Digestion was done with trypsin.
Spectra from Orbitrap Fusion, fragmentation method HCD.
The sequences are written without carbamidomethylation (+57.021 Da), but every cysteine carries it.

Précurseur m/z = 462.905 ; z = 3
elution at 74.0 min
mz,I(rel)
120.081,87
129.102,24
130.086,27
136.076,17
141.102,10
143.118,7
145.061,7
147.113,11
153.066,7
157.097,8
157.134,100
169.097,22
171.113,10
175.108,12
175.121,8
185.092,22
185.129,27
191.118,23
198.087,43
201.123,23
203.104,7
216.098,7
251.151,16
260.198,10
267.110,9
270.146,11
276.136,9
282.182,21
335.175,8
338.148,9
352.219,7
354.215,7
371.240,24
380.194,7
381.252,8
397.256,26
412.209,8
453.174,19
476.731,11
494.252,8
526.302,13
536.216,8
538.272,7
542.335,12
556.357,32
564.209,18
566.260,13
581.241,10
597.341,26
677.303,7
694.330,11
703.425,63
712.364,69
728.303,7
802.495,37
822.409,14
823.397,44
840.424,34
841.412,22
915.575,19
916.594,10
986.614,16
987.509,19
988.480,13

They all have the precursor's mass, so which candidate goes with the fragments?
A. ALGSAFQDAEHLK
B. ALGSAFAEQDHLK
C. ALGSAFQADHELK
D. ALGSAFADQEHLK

The answer is A, ALGSAFQDAEHLK. Matched b and y ions: 10 for A, 7 for B, 8 for C and 8 for D.

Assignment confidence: almost certain, 99%
Fragment ions: 120.081 immonium F | 129.102 y1-H2O | 130.086 y1-NH3 | 143.118 int. LG-CO | 145.061 int. GS | 147.113 y1 | 157.134 a2 | 171.113 int. LG | 185.129 b2 | 198.087 int. GSA-H2O | 216.098 int. GSA | 251.151 int. HL | 260.198 y2 | 267.110 int. EH | 276.136 int. FQ | 338.148 int. AEH | 380.194 int. EHL | 397.256 y3 | 412.209 y7-NH3++ | 453.174 int. DAEH | 494.252 y8++ | 526.302 y4 | 597.341 y5 | 712.364 y6 | 822.409 y7-H2O | 823.397 y7-NH3 | 840.424 y7 | 987.509 y8